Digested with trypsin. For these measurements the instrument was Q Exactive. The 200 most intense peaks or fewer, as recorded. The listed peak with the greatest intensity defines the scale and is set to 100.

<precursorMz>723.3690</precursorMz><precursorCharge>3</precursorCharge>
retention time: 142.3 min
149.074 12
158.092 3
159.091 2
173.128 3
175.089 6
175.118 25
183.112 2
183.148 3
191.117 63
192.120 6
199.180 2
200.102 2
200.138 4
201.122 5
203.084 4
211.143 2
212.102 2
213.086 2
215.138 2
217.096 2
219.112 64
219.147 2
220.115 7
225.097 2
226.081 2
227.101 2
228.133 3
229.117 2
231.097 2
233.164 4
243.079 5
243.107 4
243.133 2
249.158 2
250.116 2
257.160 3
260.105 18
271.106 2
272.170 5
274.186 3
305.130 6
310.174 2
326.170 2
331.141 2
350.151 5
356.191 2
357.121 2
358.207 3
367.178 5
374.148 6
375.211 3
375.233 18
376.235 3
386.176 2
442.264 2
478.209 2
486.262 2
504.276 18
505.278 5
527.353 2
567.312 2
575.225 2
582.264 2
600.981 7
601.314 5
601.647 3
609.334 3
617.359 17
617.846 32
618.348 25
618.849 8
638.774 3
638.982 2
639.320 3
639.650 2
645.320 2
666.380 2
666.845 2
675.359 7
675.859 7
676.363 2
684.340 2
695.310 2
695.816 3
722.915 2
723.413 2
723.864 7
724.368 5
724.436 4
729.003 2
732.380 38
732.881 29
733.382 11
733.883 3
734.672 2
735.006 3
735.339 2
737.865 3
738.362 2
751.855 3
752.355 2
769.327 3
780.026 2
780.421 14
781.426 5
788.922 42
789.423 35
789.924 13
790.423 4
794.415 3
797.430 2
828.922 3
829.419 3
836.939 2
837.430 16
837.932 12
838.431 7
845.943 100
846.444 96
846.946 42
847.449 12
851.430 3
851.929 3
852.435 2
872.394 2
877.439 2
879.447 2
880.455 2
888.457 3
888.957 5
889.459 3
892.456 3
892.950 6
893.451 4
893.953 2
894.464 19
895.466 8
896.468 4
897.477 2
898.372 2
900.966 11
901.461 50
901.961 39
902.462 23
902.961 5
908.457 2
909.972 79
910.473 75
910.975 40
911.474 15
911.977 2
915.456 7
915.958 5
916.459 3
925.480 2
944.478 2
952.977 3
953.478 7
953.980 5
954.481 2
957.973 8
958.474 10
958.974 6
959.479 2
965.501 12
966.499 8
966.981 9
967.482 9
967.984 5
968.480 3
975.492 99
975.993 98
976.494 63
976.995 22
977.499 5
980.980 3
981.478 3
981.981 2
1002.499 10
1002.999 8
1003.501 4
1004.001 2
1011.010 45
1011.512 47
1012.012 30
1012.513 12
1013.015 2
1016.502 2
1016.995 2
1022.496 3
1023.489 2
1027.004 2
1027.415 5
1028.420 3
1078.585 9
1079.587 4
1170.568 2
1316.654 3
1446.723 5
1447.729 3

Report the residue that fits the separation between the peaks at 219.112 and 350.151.
A difference of 131.039 is observed; it matches methionine (M), residue mass 131.040.

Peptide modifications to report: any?
None to report.

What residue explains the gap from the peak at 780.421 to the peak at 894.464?
Spacing 114.043 -> asparagine (N), residue mass 114.043.

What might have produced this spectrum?
FAMQNLNDRLANYLETVR
Assignment confidence: 99%

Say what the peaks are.
158.092 [y1-NH3]; 173.128 [internal TV-CO]; 175.089 [internal AM-CO]; 175.118 [y1]; 183.112 [internal TV-H2O]; 191.117 [a2]; 192.120 [a2 iso1]; 200.138 [internal NL-CO]; 201.122 [internal TV]; 203.084 [internal AM]; 213.086 [internal ET-H2O]; 215.138 [internal LE-CO]; 219.112 [b2]; 220.115 [b2 iso1]; 228.133 [internal NL]; 231.097 [internal ET]; 243.107 [internal QN]; 243.133 [internal LE]; 257.160 [y2-NH3]; 260.105 [internal MQ]; 274.186 [y2]; 331.141 [internal AMQ]; 350.151 [b3]; 356.191 [internal QNL]; 358.207 [y3-NH3]; 374.148 [internal MQN]; 375.233 [y3]; 376.235 [y3 iso1]; 386.176 [internal NDR]; 478.209 [b4]; 486.262 [y4-H2O]; 504.276 [y4]; 505.278 [y4 iso1]; 575.225 [b5-NH3]; 609.334 [y10-NH3++]; 617.359 [y5]; 617.846 [y10++]; 618.348 [y10++ iso1]; 618.849 [y10++ iso2]; 666.845 [y11-NH3++]; 675.359 [y11++]; 675.859 [y11++ iso1]; 676.363 [y11++ iso2]; 732.380 [y12++]; 732.881 [y12++ iso1]; 733.382 [y12++ iso2]; 733.883 [y12++ iso3]; 780.421 [y6]; 781.426 [y6 iso1]; 788.922 [y13++]; 789.423 [y13++ iso1]; 789.924 [y13++ iso2]; 790.423 [y13++ iso3]; 836.939 [y14-H2O++]; 837.430 [y14-NH3++]; 837.932 [y14-NH3++ iso1]; 838.431 [y14-NH3++ iso2]; 845.943 [y14++]; 846.444 [y14++ iso1]; 846.946 [y14++ iso2]; 847.449 [y14++ iso3]; 877.439 [y7-NH3]; 894.464 [y7]; 895.466 [y7 iso1]; 896.468 [y7 iso2]; 897.477 [y7 iso3]; 900.966 [y15-H2O++]; 901.461 [y15-NH3++]; 901.961 [y15-NH3++ iso1]; 902.462 [y15-NH3++ iso2]; 902.961 [y15-NH3++ iso3]; 909.972 [y15++]; 910.473 [y15++ iso1]; 910.975 [y15++ iso2]; 911.474 [y15++ iso3]; 965.501 [y8]; 966.499 [y8 iso1]; 966.981 [y16-NH3++]; 967.482 [y16-NH3++ iso1]; 967.984 [y16-NH3++ iso2]; 968.480 [y16-NH3++ iso3]; 975.492 [y16++]; 975.993 [y16++ iso1]; 976.494 [y16++ iso2]; 976.995 [y16++ iso3]; 1002.499 [y17-NH3++]; 1002.999 [y17-NH3++ iso1]; 1003.501 [y17-NH3++ iso2]; 1004.001 [y17-NH3++ iso3]; 1011.010 [y17++]; 1011.512 [y17++ iso1]; 1012.012 [y17++ iso2]; 1012.513 [y17++ iso3]; 1078.585 [y9]; 1079.587 [y9 iso1]; 1446.723 [y12-NH3]; 1447.729 [y12-NH3 iso1]